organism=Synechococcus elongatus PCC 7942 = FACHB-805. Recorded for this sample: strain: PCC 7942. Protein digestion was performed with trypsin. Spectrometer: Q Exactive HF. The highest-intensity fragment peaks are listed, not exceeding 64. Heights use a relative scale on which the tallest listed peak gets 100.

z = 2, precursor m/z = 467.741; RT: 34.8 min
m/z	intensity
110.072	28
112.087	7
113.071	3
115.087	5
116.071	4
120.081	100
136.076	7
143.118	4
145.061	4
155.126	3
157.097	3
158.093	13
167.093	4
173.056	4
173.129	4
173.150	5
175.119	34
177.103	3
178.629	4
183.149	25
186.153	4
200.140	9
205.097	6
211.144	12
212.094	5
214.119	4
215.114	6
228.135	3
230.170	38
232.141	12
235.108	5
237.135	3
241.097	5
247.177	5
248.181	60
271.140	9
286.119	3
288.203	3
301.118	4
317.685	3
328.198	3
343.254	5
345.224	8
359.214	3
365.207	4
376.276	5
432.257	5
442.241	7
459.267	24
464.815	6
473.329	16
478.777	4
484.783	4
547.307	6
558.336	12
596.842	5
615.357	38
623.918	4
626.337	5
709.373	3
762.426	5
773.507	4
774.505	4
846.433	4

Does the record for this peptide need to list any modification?
No, there is none to report.

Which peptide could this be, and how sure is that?
GDFGVNIGR (high, 99%)

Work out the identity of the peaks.
ion	m/z
imm. R-17	112.087
imm. F	120.081
a2	145.061
int GV	157.097
y1-17	158.093
b2	173.056
y1	175.119
int FG-28	177.103
int NI-28	200.140
int FG	205.097
int VN	214.119
y2-17	215.114
int NI	228.135
y2	232.141
int GVN	271.140
y3-17	328.198
y3	345.224
y4-17	442.241
y4	459.267
y5	558.336
y6	615.357
y7	762.426

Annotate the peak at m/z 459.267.
m/z 459.267 is due to y4, that is, the last 4 residues (NIGR), charge 1+.

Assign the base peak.
The peak at m/z 120.081 is the ion imm. F, which here means the immonium ion of phenylalanine.